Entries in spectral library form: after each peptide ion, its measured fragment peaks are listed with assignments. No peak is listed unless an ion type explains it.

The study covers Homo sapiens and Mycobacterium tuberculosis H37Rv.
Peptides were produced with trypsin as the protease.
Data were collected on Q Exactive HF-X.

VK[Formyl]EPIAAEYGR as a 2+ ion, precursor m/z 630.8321
136.075 = 4.87 [Y immonium]
175.118 = 7.50 [y1]
183.149 = 7.72 [int. PI-CO]
211.144 = 5.44 [int. PI]
228.170 = 4.21 [a2]
256.165 = 58.50 [b2]
258.144 = 3.52 [int. K[Formyl]E-CO]
282.181 = 3.57 [int. PIA]
286.138 = 12.76 [int. K[Formyl]E]
385.207 = 17.80 [b3]
395.202 = 8.78 [y3]
438.731 = 11.15 [y8^2]
482.262 = 2.80 [b4]
524.245 = 6.81 [y4]
595.283 = 14.83 [y5]
666.319 = 25.90 [y6]
779.402 = 6.87 [y7]
876.455 = 100.00 [y8]
987.486 = 7.96 [y9-H2O]
1005.496 = 40.04 [y9]
1161.585 = 4.92 [y10]
Match probability: 90%

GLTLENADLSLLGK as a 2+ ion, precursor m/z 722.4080
129.102 = 73.14 [y1-H2O]
143.118 = 68.46 [a2]
147.113 = 38.96 [y1]
171.113 = 40.60 [b2]
186.123 = 17.94 [y2-H2O]
187.144 = 80.76 [int. LT-CO]
204.135 = 71.68 [y2]
215.139 = 58.50 [int. LT]
244.166 = 19.91 [a3]
254.150 = 66.16 [b3-H2O]
272.161 = 100.00 [b3]
317.219 = 39.79 [y3]
367.232 = 21.86 [b4-H2O]
430.303 = 25.07 [y4]
517.333 = 36.72 [y5]
630.422 = 21.69 [y6]
745.445 = 57.37 [y7]
816.485 = 31.98 [y8]
930.526 = 90.92 [y9]
1059.566 = 94.19 [y10]
Match probability: 99%

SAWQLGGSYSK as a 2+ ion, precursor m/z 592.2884
101.071 = 13.70 [Q immonium]
129.102 = 19.64 [y1-H2O]
131.081 = 16.97 [a2]
136.076 = 38.30 [Y immonium]
147.113 = 15.54 [y1]
159.076 = 16.45 [b2]
159.092 = 100.00 [W immonium]
234.145 = 14.99 [y2]
345.155 = 13.28 [b3]
541.262 = 9.48 [y5]
598.283 = 56.32 [y6]
711.368 = 63.18 [y7]
821.417 = 8.55 [y8-H2O]
822.400 = 37.44 [y8-NH3]
839.430 = 21.36 [y8]
1025.503 = 11.53 [y9]
Match probability: 99%